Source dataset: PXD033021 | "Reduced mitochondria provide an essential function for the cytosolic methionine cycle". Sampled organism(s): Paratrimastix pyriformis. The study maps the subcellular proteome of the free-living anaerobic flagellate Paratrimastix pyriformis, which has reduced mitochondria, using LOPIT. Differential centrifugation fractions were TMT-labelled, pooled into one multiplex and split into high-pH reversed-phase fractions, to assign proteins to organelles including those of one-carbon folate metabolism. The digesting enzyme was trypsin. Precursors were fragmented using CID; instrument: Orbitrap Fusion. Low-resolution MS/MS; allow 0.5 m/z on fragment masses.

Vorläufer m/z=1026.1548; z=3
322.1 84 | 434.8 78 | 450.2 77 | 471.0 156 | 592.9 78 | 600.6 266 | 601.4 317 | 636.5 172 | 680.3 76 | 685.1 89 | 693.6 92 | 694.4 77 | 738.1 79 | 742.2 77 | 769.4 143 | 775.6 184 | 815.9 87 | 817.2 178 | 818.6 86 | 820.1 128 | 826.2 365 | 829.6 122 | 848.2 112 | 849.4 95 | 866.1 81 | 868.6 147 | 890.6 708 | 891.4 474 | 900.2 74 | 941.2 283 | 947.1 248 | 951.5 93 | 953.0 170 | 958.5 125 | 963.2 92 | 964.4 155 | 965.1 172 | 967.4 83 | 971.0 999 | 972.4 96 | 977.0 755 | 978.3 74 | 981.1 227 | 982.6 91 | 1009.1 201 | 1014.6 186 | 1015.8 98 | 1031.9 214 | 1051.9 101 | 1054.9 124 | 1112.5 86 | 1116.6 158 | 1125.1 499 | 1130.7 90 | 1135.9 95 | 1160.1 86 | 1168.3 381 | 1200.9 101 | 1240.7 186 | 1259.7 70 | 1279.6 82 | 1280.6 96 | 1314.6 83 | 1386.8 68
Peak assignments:
322.1: y3
434.8: b7^2
450.2: y4
742.2: y6
769.4: b6
775.6: b13^2
817.2: b14-18^2
826.2: b14^2
829.6: y7
868.6: b7
890.6: b15-18^2
958.5: y8
981.1: b16^2
1031.9: b17^2
1116.6: y10
1168.3: b20^2
1200.9: b10
1240.7: b21-18^2
1279.6: y11
1314.6: b22^2
1386.8: b12
Shortlist:
#1 [TMT6plex]-VAAANIVANFADYTFYTGESYEQTAM [probable]
PTMs: a TMT 6/10/11-plex tag on the N-terminus; Formula: C136[13C]4H203N30[15N]O45S; Calculated mass: 3075.4375 Da; Precursor error: +1.7 ppm; Backbone bonds with an ion: 14 of 25; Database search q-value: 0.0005